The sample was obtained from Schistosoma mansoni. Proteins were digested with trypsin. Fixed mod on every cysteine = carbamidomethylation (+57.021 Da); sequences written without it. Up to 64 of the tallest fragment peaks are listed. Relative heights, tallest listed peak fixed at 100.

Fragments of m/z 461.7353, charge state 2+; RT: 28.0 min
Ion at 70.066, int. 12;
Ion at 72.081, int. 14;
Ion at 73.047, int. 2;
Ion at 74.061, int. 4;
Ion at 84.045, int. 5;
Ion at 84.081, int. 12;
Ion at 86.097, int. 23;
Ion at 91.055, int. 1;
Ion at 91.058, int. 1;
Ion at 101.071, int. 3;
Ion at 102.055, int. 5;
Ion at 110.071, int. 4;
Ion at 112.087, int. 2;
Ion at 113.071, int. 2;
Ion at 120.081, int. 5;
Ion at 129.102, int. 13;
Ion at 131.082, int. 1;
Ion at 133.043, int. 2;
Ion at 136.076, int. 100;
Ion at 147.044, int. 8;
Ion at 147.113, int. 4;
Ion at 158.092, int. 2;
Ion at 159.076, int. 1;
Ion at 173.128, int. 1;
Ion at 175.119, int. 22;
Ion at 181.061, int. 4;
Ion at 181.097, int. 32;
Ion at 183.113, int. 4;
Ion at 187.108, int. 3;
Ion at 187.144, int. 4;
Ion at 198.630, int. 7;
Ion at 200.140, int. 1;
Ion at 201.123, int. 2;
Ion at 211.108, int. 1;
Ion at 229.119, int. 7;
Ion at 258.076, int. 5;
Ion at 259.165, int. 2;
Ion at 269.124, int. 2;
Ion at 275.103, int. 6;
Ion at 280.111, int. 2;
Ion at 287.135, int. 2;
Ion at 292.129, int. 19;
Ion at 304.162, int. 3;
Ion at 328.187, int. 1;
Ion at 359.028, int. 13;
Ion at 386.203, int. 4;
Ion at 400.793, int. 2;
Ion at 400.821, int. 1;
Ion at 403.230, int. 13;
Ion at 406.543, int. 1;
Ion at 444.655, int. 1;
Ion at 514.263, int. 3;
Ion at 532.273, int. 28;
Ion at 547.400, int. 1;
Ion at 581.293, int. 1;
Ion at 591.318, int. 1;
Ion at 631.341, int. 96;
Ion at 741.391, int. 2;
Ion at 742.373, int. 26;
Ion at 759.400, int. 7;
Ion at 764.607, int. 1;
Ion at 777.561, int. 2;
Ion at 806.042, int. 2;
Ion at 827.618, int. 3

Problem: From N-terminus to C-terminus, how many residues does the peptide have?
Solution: Its length is 7 residues.

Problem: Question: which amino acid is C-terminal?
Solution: R, arginine.

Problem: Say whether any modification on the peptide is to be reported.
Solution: The answer is no.

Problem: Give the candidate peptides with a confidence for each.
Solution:
* YQVEVER 99%

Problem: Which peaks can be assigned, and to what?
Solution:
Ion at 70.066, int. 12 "?";
Ion at 72.081, int. 14 "Imm-V";
Ion at 73.047, int. 2 "?";
Ion at 74.061, int. 4 "?";
Ion at 84.045, int. 5 "Imm-E-18";
Ion at 84.081, int. 12 "?";
Ion at 86.097, int. 23 "?";
Ion at 91.055, int. 1 "?";
Ion at 91.058, int. 1 "?";
Ion at 101.071, int. 3 "Imm-Q";
Ion at 102.055, int. 5 "Imm-E";
Ion at 110.071, int. 4 "?";
Ion at 112.087, int. 2 "Imm-R-17";
Ion at 113.071, int. 2 "?";
Ion at 120.081, int. 5 "?";
Ion at 129.102, int. 13 "?";
Ion at 131.082, int. 1 "?";
Ion at 133.043, int. 2 "?";
Ion at 136.076, int. 100 "Imm-Y";
Ion at 147.044, int. 8 "?";
Ion at 147.113, int. 4 "?";
Ion at 158.092, int. 2 "y1-17";
Ion at 159.076, int. 1 "?";
Ion at 173.128, int. 1 "?";
Ion at 175.119, int. 22 "y1";
Ion at 181.061, int. 4 "?";
Ion at 181.097, int. 32 "?";
Ion at 183.113, int. 4 "?";
Ion at 187.108, int. 3 "?";
Ion at 187.144, int. 4 "?";
Ion at 198.630, int. 7 "?";
Ion at 200.140, int. 1 "?";
Ion at 201.123, int. 2 "internal VE-28";
Ion at 211.108, int. 1 "internal VE-18";
Ion at 229.119, int. 7 "internal VE";
Ion at 258.076, int. 5 "?";
Ion at 259.165, int. 2 "?";
Ion at 269.124, int. 2 "?";
Ion at 275.103, int. 6 "b2-17";
Ion at 280.111, int. 2 "?";
Ion at 287.135, int. 2 "y2-17";
Ion at 292.129, int. 19 "b2";
Ion at 304.162, int. 3 "y2";
Ion at 328.187, int. 1 "internal VEV";
Ion at 359.028, int. 13 "?";
Ion at 386.203, int. 4 "y3-17";
Ion at 400.793, int. 2 "?";
Ion at 400.821, int. 1 "?";
Ion at 403.230, int. 13 "y3";
Ion at 406.543, int. 1 "?";
Ion at 444.655, int. 1 "?";
Ion at 514.263, int. 3 "y4-18";
Ion at 532.273, int. 28 "y4";
Ion at 547.400, int. 1 "?";
Ion at 581.293, int. 1 "?";
Ion at 591.318, int. 1 "?";
Ion at 631.341, int. 96 "y5";
Ion at 741.391, int. 2 "y6-18";
Ion at 742.373, int. 26 "y6-17";
Ion at 759.400, int. 7 "y6";
Ion at 764.607, int. 1 "?";
Ion at 777.561, int. 2 "?";
Ion at 806.042, int. 2 "?";
Ion at 827.618, int. 3 "?"

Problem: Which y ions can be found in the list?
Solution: y1, y2, y3, y4, y5 and y6.

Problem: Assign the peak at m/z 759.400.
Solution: That's y6 at m/z 759.400, in other words the last 6 residues (QVEVER), charge 1+.

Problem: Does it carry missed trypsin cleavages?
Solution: Zero missed sites.

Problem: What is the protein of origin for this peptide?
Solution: Kinesin heavy chain (A0A3Q0KBF8), residues 976 to 982.